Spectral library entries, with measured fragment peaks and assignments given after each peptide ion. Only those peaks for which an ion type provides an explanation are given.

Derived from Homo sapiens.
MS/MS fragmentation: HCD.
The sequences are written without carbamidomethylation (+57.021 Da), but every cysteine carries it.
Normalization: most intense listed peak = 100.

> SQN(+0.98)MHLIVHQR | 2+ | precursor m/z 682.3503
110.071	51	immonium H
175.119	95	y1
199.072	18	b2-NH3
216.099	26	b2
223.157	19	int HL-CO
251.151	56	int HL
303.178	19	y2
331.126	59	b3
440.236	67	y3
539.305	71	y4
599.225	18	b5
652.386	100	y5
712.316	69	b6
765.474	98	y6
902.538	52	y7
1148.594	51	y9
Estimated probability: 0.99